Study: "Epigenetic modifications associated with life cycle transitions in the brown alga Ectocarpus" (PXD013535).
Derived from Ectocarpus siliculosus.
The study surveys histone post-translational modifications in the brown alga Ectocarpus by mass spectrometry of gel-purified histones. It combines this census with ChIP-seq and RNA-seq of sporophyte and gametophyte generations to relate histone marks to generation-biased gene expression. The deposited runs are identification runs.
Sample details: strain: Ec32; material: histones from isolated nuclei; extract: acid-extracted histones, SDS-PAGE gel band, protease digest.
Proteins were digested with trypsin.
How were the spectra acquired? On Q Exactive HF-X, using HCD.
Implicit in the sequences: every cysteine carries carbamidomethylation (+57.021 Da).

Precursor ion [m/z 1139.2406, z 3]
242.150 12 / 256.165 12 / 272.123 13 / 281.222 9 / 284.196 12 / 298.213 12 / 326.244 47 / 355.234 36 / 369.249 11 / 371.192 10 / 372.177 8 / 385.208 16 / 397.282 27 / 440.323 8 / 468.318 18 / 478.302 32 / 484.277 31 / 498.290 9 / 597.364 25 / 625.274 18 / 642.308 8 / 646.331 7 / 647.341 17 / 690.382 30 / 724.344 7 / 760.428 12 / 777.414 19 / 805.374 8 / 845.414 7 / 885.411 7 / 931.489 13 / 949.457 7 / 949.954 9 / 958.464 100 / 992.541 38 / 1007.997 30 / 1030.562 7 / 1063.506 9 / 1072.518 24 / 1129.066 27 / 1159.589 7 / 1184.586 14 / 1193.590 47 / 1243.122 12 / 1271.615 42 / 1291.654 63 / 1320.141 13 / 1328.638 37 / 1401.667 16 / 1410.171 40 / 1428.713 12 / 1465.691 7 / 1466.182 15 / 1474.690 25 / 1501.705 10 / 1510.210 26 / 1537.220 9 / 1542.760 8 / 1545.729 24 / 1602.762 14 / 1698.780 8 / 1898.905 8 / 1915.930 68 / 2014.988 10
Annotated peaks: y4 (478.302); y6 (690.382); y7 (777.414); y9 (992.541); y12 (1291.654); y12++ (646.331); y13 (1428.713); y14 (1542.760); y15++ (845.414); y17 (1915.930); y17++ (958.464); y18 (2014.988); y18++ (1007.997); y19++ (1072.518); y20++ (1129.066); y21++ (1193.590); y22++ (1243.122); y23++ (1271.615); y24++ (1328.638); y25++ (1410.171); y26++ (1474.690); y27++ (1510.210); y28++ (1545.729); b3 (326.244); b4 (397.282); b5 (468.318); b6 (597.364); b7 (760.428); b9 (931.489); b10 (1030.562); b11 (1159.589); b24++ (1320.141); y17-NH3 (1898.905); y17-H2O++ (949.457); y17-NH3++ (949.954); y19-H2O++ (1063.506); y21-H2O++ (1184.586); y25-NH3++ (1401.667); y26-H2O++ (1465.691); y26-NH3++ (1466.182); y27-NH3++ (1501.705); y28-NH3++ (1537.220); a5 (440.323); internal-IAA (256.165); internal-AAE (272.123); internal-LIA (298.213); internal-LIAA (369.249); internal-ELE (372.177); internal-IAAE (385.208); internal-PEFNH (625.274)
Leading candidate: VLIAAEYNGVELEVPEFNHPSDSKSPDFLAK
Match probability: 99%
Lower-ranked matches: none found
Modified residues: none
Calculated mass: 3414.6984 Da
From protein: Eukaryotic elongation factor-1 B gamma (EEF1Bgamma, D7G6C4)
Precursor neutral mass: 3414.700 Da
Order taken from the database: V1-I3, P15-E16, P20-D22, S23-K24, P26-D27, F28-K31